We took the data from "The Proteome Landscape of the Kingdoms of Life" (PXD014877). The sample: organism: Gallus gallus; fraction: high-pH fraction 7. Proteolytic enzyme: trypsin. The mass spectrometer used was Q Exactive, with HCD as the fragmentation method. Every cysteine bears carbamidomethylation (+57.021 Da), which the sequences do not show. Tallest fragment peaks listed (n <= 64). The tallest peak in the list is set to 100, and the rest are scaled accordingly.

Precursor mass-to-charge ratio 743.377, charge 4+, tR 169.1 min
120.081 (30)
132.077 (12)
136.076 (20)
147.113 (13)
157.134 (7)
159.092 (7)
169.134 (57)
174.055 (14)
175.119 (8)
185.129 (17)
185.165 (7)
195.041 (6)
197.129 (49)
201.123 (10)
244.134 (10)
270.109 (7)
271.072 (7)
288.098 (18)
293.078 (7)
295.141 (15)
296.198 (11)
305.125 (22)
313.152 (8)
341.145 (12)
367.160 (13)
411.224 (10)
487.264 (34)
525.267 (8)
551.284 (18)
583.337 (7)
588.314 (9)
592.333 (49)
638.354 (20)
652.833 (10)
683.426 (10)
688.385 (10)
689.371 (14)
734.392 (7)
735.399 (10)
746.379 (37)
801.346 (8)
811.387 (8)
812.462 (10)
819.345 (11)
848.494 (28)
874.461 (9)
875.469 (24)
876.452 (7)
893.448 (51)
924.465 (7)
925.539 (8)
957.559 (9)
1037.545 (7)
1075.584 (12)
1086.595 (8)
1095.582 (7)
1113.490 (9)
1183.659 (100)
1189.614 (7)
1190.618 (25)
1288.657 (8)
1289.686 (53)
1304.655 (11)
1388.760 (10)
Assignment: LALPDGAPLPPGDYSTTPGGTVFGTTPGGTR - good, 90%
Mods: none | Intensity explained: 35% | Bonds covered: 11 of 30 | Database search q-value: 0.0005 | Source protein: Eukaryotic translation initiation factor 4E binding protein 1 (EIF4EBP1, A0A8V0ZBV4) | Position in protein: 22-52 | Measured neutral mass: 2969.479 Da | Residues whose order the peaks leave open: L1-A2, L3-A7, P10-T17, P18-V22, P27-T30
Peak assignments: F immonium at 120.08 | Y immonium at 136.08 | a2 at 157.13 | y1 at 175.12 | b2 at 185.13 | y5²⁺ at 244.13 | PDG internal at 270.11 | TPGG internal at 313.15 | PDGA internal at 341.15 | PPGD internal at 367.16 | y5 at 487.26 | PDGAPL internal at 551.28 | y6 at 588.31 | b7 at 638.35 | y14²⁺ at 652.83 | y7 at 689.37 | b8 at 735.40 | y8 at 746.38 | b9 at 848.49 | y9 at 893.45 | y13-H2O at 1189.61 | y14 at 1304.66